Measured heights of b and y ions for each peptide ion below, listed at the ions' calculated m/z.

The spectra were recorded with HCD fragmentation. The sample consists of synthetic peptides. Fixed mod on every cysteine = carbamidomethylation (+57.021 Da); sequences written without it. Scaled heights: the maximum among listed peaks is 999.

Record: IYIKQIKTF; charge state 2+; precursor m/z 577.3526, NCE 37
-----
166.086, Intensität 947 = y1
267.134, Intensität 716 = y2
277.155, Intensität 999 = b2
390.239, Intensität 119 = b3
395.229, Intensität 261 = y3
508.313, Intensität 109 = y4
646.392, Intensität 377 = b5
759.476, Intensität 137 = b6
764.466, Intensität 274 = y6
877.551, Intensität 246 = y7
-----

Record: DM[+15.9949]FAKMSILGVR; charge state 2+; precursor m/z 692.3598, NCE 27
-----
175.119, Intensität 220 = y1
263.070, Intensität 554 = b2
274.187, Intensität 25 = y2
331.209, Intensität 217 = y3
410.138, Intensität 528 = b3
444.293, Intensität 196 = y4
452.276, Intensität 80 = y8(2+)
481.175, Intensität 331 = b4
487.794, Intensität 80 = y9(2+)
557.377, Intensität 86 = y5
561.329, Intensität 518 = y10(2+)
609.270, Intensität 63 = b5
634.846, Intensität 999 = y11(2+)
644.409, Intensität 541 = y6
740.311, Intensität 128 = b6
775.449, Intensität 987 = y7
903.544, Intensität 661 = y8
940.427, Intensität 16 = b8
974.582, Intensität 419 = y9
1053.511, Intensität 59 = b9
1110.532, Intensität 27 = b10
1121.650, Intensität 240 = y10
1209.601, Intensität 56 = b11
-----

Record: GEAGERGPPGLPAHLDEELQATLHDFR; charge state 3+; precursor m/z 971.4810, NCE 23
-----
175.119, Intensität 152 = y1
187.071, Intensität 85 = b2
322.187, Intensität 999 = y2
437.214, Intensität 130 = y3
574.273, Intensität 239 = y4
600.274, Intensität 86 = b6
663.831, Intensität 293 = b14(2+)
687.357, Intensität 156 = y5
720.373, Intensität 259 = b15(2+)
777.887, Intensität 223 = b16(2+)
788.405, Intensität 202 = y6
842.408, Intensität 157 = b17(2+)
859.442, Intensität 234 = y7
862.424, Intensität 165 = y14(2+)
906.929, Intensität 265 = b18(2+)
946.469, Intensität 258 = y16(2+)
963.471, Intensität 641 = b19(2+)
987.501, Intensität 190 = y8
1021.506, Intensität 290 = b11
1027.500, Intensität 225 = b20(2+)
1063.019, Intensität 235 = b21(2+)
1100.585, Intensität 110 = y9
1189.596, Intensität 102 = b13
1229.627, Intensität 110 = y10
1296.128, Intensität 293 = b25(2+)
-----

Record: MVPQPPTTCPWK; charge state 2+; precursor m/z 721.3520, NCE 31
-----
147.113, Intensität 76 = y1
231.116, Intensität 21 = b2
430.245, Intensität 30 = y3
445.215, Intensität 67 = y7(2+)
493.742, Intensität 380 = y8(2+)
606.298, Intensität 118 = y10(2+)
792.371, Intensität 40 = y6
889.424, Intensität 89 = y7
986.476, Intensität 999 = y8
1211.588, Intensität 66 = y10
-----

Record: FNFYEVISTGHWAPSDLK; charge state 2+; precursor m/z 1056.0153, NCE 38
-----
147.113, Intensität 122 = y1
260.197, Intensität 217 = y2
262.119, Intensität 999 = b2
375.224, Intensität 55 = y3
409.187, Intensität 327 = b3
462.256, Intensität 51 = y4
559.309, Intensität 587 = y5
572.250, Intensität 38 = b4
630.346, Intensität 282 = y6
701.293, Intensität 54 = b5
800.361, Intensität 43 = b6
816.425, Intensität 150 = y7
953.484, Intensität 60 = y8
982.481, Intensität 10 = y17(2+)
1010.505, Intensität 82 = y9
1111.553, Intensität 54 = y10
1198.585, Intensität 135 = y11
1311.669, Intensität 98 = y12
1410.738, Intensität 37 = y13
-----

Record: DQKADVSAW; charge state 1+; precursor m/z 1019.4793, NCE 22
-----
372.188, Intensität 46 = b3
443.225, Intensität 213 = b4
558.252, Intensität 245 = b5
657.320, Intensität 859 = b6
744.352, Intensität 324 = b7
776.394, Intensität 158 = y7
815.389, Intensität 999 = b8
904.452, Intensität 431 = y8
-----

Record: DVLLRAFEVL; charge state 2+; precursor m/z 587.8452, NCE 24
-----
132.102, Intensität 454 = y1
215.103, Intensität 313 = b2
231.170, Intensität 470 = y2
328.187, Intensität 163 = b3
360.213, Intensität 67 = y3
408.242, Intensität 21 = b7(2+)
441.271, Intensität 35 = b4
472.764, Intensität 487 = b8(2+)
480.797, Intensität 94 = y8(2+)
507.281, Intensität 23 = y4
522.298, Intensität 312 = b9(2+)
578.318, Intensität 17 = y5
597.372, Intensität 75 = b5
668.409, Intensität 61 = b6
734.420, Intensität 108 = y6
815.477, Intensität 182 = b7
847.504, Intensität 155 = y7
944.520, Intensität 999 = b8
960.588, Intensität 244 = y8
1043.588, Intensität 474 = b9
-----

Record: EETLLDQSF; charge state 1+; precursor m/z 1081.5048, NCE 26
-----
166.086, Intensität 73 = y1
253.118, Intensität 63 = y2
259.092, Intensität 112 = b2
360.140, Intensität 479 = b3
381.177, Intensität 297 = y3
473.224, Intensität 999 = b4
496.204, Intensität 214 = y4
586.308, Intensität 901 = b5
609.288, Intensität 513 = y5
701.335, Intensität 661 = b6
722.372, Intensität 245 = y6
823.420, Intensität 242 = y7
829.394, Intensität 680 = b7
916.426, Intensität 676 = b8
-----

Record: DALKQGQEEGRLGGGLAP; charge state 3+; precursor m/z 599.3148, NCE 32
-----
116.071, Intensität 999 = y1
187.071, Intensität 63 = b2
187.108, Intensität 160 = y2
300.155, Intensität 43 = b3
428.250, Intensität 13 = b4
556.309, Intensität 48 = b5
592.307, Intensität 5 = y12(2+)
606.802, Intensität 12 = b11(2+)
613.330, Intensität 9 = b6
663.344, Intensität 9 = b12(2+)
691.855, Intensität 45 = b13(2+)
720.365, Intensität 10 = b14(2+)
741.389, Intensität 16 = b7
748.876, Intensität 193 = b15(2+)
805.418, Intensität 167 = b16(2+)
805.436, Intensität 167 = y16(2+)
840.937, Intensität 116 = b17(2+)
840.955, Intensität 116 = y17(2+)
870.432, Intensität 7 = b8
999.474, Intensität 3 = b9
1055.548, Intensität 12 = y11
1212.597, Intensität 3 = b11
1382.702, Intensität 6 = b13
-----

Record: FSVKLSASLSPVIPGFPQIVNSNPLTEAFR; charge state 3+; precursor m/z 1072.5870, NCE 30
-----
175.119, Intensität 181 = y1
235.108, Intensität 57 = b2
322.187, Intensität 50 = y2
393.224, Intensität 99 = y3
510.790, Intensität 66 = b10(2+)
559.316, Intensität 97 = b11(2+)
608.850, Intensität 135 = b12(2+)
623.315, Intensität 82 = y5
733.424, Intensität 91 = b7
793.420, Intensität 585 = y14(2+)
820.456, Intensität 63 = b8
833.452, Intensität 528 = y7
866.954, Intensität 68 = y15(2+)
933.540, Intensität 134 = b9
943.992, Intensität 999 = y17(2+)
947.495, Intensität 133 = y8
1000.534, Intensität 76 = y18(2+)
1020.572, Intensität 335 = b10
1034.526, Intensität 279 = y9
1148.569, Intensität 286 = y10
1216.694, Intensität 359 = b12
1247.638, Intensität 440 = y11
1329.778, Intensität 731 = b13
1360.722, Intensität 89 = y12
1585.833, Intensität 440 = y14
1630.920, Intensität 195 = b16
1886.976, Intensität 161 = y17
-----

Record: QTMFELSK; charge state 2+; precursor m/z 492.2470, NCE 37
-----
147.113, Intensität 439 = y1
230.114, Intensität 61 = b2
234.145, Intensität 999 = y2
347.229, Intensität 531 = y3
361.154, Intensität 7 = b3
377.694, Intensität 5 = y6(2+)
476.271, Intensität 392 = y4
623.340, Intensität 622 = y5
754.380, Intensität 228 = y6
837.381, Intensität 21 = b7
855.428, Intensität 58 = y7
-----

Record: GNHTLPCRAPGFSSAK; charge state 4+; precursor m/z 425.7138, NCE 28
-----
147.113, Intensität 202 = y1
196.611, Intensität 44 = y4(2+)
218.150, Intensität 58 = y2
262.135, Intensität 33 = b5(2+)
270.145, Intensität 19 = y5(2+)
305.182, Intensität 94 = y3
309.131, Intensität 43 = b3
392.214, Intensität 227 = y4
393.198, Intensität 396 = y11(3+)
410.178, Intensität 114 = b4
460.751, Intensität 68 = y9(2+)
468.727, Intensität 28 = b8(2+)
504.246, Intensität 99 = b9(2+)
523.262, Intensität 95 = b5
539.282, Intensität 56 = y5
540.766, Intensität 165 = y10(2+)
548.275, Intensität 34 = y15(3+)
581.283, Intensität 328 = b11(2+)
589.293, Intensität 999 = y11(2+)
596.304, Intensität 32 = y6
654.817, Intensität 36 = b12(2+)
-----

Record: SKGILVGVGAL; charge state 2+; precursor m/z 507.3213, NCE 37
-----
132.102, Intensität 999 = y1
203.139, Intensität 274 = y2
216.134, Intensität 147 = b2
260.160, Intensität 137 = y3
273.156, Intensität 73 = b3
328.211, Intensität 44 = b7(2+)
359.229, Intensität 31 = y4
377.745, Intensität 10 = b8(2+)
386.240, Intensität 126 = b4
406.255, Intensität 9 = b9(2+)
416.250, Intensität 48 = y5
499.324, Intensität 137 = b5
515.319, Intensität 37 = y6
598.392, Intensität 146 = b6
628.403, Intensität 11 = y7
655.414, Intensität 446 = b7
754.482, Intensität 73 = b8
811.504, Intensität 235 = b9
882.541, Intensität 73 = b10
-----

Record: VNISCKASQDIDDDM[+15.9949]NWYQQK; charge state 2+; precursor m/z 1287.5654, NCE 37
-----
147.113, Intensität 105 = y1
214.119, Intensität 999 = b2
275.171, Intensität 259 = y2
327.203, Intensität 204 = b3
403.230, Intensität 158 = y3
414.235, Intensität 127 = b4
566.293, Intensität 524 = y4
574.265, Intensität 76 = b5
752.373, Intensität 124 = y5
773.397, Intensität 297 = b7
866.416, Intensität 104 = y6
1013.451, Intensität 86 = y7
1103.515, Intensität 90 = b10
1243.505, Intensität 72 = y9
-----